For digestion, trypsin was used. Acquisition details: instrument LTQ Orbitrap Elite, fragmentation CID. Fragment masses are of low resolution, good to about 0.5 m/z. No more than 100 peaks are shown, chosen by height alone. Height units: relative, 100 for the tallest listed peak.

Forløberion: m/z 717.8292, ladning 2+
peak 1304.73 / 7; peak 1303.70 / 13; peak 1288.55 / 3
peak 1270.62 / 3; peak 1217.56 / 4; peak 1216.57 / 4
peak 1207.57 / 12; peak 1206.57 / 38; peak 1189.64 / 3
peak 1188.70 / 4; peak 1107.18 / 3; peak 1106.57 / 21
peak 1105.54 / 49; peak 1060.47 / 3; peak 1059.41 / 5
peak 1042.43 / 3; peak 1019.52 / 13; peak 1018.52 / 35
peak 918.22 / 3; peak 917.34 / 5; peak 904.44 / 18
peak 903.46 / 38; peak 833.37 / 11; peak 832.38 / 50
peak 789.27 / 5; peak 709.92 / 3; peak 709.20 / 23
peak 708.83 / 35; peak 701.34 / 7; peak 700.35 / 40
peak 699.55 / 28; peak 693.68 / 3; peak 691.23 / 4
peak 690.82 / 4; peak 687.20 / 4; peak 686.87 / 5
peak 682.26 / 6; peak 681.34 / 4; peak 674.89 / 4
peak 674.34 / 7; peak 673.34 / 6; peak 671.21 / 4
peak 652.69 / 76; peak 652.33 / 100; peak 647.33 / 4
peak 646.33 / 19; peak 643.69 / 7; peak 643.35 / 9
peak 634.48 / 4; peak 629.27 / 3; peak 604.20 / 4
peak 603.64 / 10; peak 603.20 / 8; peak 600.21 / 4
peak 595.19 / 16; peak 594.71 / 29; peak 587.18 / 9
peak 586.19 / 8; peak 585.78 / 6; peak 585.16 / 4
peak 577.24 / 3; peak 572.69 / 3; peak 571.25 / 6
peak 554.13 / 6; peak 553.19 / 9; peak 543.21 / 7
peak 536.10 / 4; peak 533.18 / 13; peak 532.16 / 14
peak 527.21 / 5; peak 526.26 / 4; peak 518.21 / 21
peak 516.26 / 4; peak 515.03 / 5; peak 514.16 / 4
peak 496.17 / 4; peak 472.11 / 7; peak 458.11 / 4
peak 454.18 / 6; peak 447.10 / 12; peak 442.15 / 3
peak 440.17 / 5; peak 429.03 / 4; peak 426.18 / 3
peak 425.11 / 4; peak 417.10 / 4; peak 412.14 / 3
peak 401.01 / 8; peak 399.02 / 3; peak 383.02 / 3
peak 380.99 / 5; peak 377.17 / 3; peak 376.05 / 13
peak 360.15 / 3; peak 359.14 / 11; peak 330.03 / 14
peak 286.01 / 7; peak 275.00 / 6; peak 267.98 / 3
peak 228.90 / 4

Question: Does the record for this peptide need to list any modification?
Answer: None to report.

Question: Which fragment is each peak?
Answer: y3 (275.00) | y4 (376.05) | y5 (447.10) | y6 (518.21) | y7 (646.33) | y9 (832.38) | y10 (903.46) | y11 (1018.52) | y12 (1105.54) | y12 2+ (553.19) | y13 (1206.57) | y14 (1303.70) | y14 2+ (652.33) | b3 (330.03) | b4 (417.10) | b5 (532.16) | b6 (603.20) | b8 (789.27) | b9 (917.34) | b11 (1059.41) | b14 (1288.55) | y7-NH3 (629.27) | y13-H2O 2+ (594.71) | y14-H2O 2+ (643.35) | b4-H2O (399.02) | b5-H2O (514.16) | b6-H2O (585.16) | b6-NH3 (586.19) | b11-NH3 (1042.43) | b14-H2O (1270.62) | y4-NH3 or y8 2+ (359.14) | b7-H2O or y8-NH3 (700.35) | p-H2O 2+ (708.83) | y4 M+1 (377.17) | y7 M+1 (647.33) | y9 M+1 (833.37) | y10 M+1 (904.44) | b9 M+1 (918.22) | y11 M+1 (1019.52) | b11 M+1 (1060.47) | y12 M+1 (1106.57) | y13 M+1 (1207.57) | y14 M+1 (1304.73)

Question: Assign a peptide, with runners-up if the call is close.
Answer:
#1 MPTSDADAQAATGAK (prob. 99%)

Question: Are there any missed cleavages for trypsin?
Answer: None.

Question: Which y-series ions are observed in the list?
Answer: y3, y4, y5, y6, y7, y9, y10, y11, y12, y13 and y14.